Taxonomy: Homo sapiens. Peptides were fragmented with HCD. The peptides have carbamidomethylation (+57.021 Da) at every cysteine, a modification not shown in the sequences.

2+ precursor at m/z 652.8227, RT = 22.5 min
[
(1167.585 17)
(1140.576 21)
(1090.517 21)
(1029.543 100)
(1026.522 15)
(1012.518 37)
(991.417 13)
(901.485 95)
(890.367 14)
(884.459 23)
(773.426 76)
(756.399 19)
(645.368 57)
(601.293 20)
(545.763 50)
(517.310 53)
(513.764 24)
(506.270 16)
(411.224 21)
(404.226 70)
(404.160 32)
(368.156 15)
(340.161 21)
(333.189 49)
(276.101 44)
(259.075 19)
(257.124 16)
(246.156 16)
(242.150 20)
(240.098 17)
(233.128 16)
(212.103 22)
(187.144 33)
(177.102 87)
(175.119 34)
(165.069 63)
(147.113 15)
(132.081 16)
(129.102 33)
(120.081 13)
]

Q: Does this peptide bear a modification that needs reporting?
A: Yes. To report: oxidation on M1.

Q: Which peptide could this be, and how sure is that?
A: M[Oxidation]QQQQQLASAR
Certainty: high
Not ruled out: none

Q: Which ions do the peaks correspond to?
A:
y1 +R: 175.119
y2 +A: 246.156
y3 +S: 333.189
y4 +A: 404.226
y5 +L: 517.310
y6 +Q: 645.368
y7 +Q: 773.426
y8 +Q: 901.485
y9 +Q: 1029.543
b2 +M[Oxidation]Q: 276.101
b3 +Q: 404.160
y7-NH3: 756.399
y8-NH3: 884.459
y9-NH3: 1012.518
y9-H2O(2+): 506.270
y10-NH3: 1140.576
b2-CH4SO: 212.103
b2-NH3: 259.075
b3-CH4SO: 340.161
internal-QL: 242.150
internal-QQ: 257.124

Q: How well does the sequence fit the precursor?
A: The expected m/z is 652.8224, making the error +0.4 ppm.

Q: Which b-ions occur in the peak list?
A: b2 and b3.